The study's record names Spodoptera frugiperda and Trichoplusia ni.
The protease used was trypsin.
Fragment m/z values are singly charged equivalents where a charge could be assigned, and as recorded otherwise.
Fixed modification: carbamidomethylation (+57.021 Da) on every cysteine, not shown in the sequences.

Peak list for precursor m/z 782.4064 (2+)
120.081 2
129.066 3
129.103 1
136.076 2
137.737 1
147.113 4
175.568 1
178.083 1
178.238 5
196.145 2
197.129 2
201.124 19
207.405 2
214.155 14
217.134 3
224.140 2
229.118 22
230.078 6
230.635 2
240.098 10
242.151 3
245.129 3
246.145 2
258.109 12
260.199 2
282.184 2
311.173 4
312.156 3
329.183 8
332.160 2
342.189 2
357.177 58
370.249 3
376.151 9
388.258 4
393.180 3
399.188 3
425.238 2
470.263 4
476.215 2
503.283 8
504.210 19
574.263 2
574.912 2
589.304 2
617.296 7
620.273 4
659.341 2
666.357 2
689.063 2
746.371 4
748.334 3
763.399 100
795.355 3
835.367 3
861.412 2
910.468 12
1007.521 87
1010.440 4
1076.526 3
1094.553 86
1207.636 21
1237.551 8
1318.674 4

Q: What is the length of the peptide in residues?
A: 13 residues in total.

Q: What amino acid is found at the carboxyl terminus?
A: Lysine, K.

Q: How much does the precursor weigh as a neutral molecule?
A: Evaluating 2 × (m/z − 1.00728) gives 1562.798 Da.

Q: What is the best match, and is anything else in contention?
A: VEQISPFPYDQIK
Reliability: high, 99%

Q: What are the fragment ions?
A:
| m/z | ion |
|---|---|
| 120.081 | imm. F |
| 129.103 | y1-H2O |
| 136.076 | imm. Y |
| 147.113 | y1 |
| 201.124 | a2 |
| 214.155 | QI-CO internal |
| 217.134 | PF-CO internal |
| 229.118 | b2 |
| 240.098 | EQ-H2O internal |
| 242.151 | QI internal |
| 245.129 | PF internal |
| 258.109 | EQ internal |
| 260.199 | y2 |
| 329.183 | a3 |
| 332.160 | SPF internal |
| 357.177 | b3 |
| 376.151 | PYD internal |
| 388.258 | y3 |
| 470.263 | b4 |
| 503.283 | y4 |
| 504.210 | PYDQ internal |
| 617.296 | PYDQI internal |
| 620.273 | PFPYD internal |
| 659.341 | y11-H2O++ |
| 746.371 | y6-NH3 |
| 748.334 | PFPYDQ internal |
| 763.399 | y6 |
| 910.468 | y7 |
| 1007.521 | y8 |
| 1094.553 | y9 |
| 1207.636 | y10 |
| 1318.674 | y11-NH3 |

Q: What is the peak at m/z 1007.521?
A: At m/z 1007.521: y8, corresponding to the last 8 residues (PFPYDQIK), charge 1+.